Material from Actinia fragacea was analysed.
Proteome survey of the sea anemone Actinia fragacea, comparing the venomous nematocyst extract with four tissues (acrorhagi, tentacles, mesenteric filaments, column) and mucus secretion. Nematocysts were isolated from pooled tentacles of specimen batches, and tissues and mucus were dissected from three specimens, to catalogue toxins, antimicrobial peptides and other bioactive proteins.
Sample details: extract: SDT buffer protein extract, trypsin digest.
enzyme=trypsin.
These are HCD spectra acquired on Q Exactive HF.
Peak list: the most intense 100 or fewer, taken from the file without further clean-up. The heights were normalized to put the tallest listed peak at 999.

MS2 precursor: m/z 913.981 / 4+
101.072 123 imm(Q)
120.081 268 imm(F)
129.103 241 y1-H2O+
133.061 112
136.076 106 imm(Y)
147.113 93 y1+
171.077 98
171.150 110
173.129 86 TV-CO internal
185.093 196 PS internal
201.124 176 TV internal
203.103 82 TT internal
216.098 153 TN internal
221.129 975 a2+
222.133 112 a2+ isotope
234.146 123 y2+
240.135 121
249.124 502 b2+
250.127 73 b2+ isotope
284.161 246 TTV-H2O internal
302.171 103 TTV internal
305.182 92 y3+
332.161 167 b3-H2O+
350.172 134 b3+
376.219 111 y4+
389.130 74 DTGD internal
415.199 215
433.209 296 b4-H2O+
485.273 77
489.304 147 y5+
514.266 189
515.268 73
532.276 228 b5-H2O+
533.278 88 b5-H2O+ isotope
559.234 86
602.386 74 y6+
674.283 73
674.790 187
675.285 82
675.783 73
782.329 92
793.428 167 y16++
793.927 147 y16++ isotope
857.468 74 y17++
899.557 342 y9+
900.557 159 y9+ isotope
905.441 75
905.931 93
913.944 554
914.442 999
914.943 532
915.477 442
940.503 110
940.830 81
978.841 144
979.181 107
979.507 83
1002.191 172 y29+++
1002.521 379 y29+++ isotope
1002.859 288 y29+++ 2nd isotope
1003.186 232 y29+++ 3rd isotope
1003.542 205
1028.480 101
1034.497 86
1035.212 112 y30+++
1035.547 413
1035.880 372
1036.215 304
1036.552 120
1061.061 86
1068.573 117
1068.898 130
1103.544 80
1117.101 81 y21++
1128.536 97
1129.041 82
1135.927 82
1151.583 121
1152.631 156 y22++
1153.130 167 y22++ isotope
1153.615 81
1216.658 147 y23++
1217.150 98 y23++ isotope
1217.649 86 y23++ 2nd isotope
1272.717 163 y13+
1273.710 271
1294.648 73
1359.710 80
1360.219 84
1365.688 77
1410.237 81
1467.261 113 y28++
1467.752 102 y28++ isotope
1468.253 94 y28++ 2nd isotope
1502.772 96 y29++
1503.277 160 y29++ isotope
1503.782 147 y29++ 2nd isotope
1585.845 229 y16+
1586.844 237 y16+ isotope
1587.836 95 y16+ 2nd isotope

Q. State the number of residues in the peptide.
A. Residues: 35.

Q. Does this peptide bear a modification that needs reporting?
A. No modification to report.

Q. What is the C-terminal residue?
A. K (lysine).

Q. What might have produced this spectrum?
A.
1. TFTTVVADTGDIQAIDKYKPTDGTTNPSLILAASK - high

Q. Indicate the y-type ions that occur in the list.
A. y1, y2, y3, y4, y5, y6, y9, y13, y16, y17, y21, y22, y23, y28, y29 and y30.

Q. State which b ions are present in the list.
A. b2 and b3.

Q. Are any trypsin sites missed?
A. 1, after K17.

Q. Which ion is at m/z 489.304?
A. m/z 489.304 is identified as y5+, representing the last 5 residues (LAASK), charge 1+.